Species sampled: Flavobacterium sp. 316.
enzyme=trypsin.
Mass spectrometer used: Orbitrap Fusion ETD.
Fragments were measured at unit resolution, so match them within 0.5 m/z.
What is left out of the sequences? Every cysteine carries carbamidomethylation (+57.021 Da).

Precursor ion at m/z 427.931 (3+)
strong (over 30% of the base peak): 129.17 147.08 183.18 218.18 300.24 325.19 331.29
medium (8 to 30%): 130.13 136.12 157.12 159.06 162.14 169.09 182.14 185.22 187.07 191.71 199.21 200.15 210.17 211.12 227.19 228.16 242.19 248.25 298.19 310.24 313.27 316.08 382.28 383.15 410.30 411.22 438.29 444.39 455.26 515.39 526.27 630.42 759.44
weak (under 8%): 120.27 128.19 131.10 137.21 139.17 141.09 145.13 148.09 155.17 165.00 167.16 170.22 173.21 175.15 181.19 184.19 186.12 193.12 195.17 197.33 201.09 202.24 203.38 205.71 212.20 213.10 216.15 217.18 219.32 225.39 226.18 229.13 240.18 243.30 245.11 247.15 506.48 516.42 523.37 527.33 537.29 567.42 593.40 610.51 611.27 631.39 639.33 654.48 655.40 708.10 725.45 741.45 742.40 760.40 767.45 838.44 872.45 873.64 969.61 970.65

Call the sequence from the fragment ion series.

Precursor m/z 427.931, charge 3+, neutral mass 1280.771 Da.

The y-ion series, read from the C-terminus, with a start of 19.018 (water plus a proton):
y1 147.08: +128.06 = K/Q
y2 218.18: +71.10 = A
y3 331.29: +113.11 = L/I
y4 444.39: +113.10 = L/I
y5 515.39: +71.00 = A
y6 630.42: +115.03 = D
y7 759.44: +129.02 = E
y8 872.45: +113.01 = L/I
y9 969.61: +97.16 = P
Delta mass, final y ion to intact peptide (MH+): 312.17 = a gap consistent with R + R

In the b series, reading runs from the N-terminus and begins at a proton (1.007):
b2 242.19: +241.18 = a gap that may be K/Q + L/I (this step gives no order)
b3 313.27: +71.08 = A
b4 410.30: +97.03 = P
b5 523.37: +113.07 = L/I
b7 767.45: +244.08 = a gap that may be D + E, or F + P, or L/I + M, or M(+15.99) + P (this step gives no order)
b8 838.44: +70.99 = A

That gives [241.18 Da]APLEDALLA(K/Q); these steps do not settle the rest. Read L as L or I.

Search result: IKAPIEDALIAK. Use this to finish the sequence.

241.18 = IK (calculated 241.179)
Peptide mass: 1280.770 Da (calculated).

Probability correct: 0.99
Peak identities: y1-H2O = 129.17 | y1 = 147.08 | b3^2 = 157.12 | y2-H2O = 200.15 | y2 = 218.18 | b2 = 242.19 | b3 = 313.27 | y6^2 = 316.08 | y3 = 331.29 | a4 = 382.28 | b4 = 410.30 | b8-NH3^2 or b8-H2O^2 = 411.22 | y4 = 444.39 | y5 = 515.39 | y5 iso1 = 516.42 | b5 = 523.37 | y6 = 630.42 | y6 iso1 = 631.39 | y7-H2O = 741.45 | y7 = 759.44 | y7 iso1 = 760.40 | b7 = 767.45 | b8 = 838.44 | y8 = 872.45 | y9 = 969.61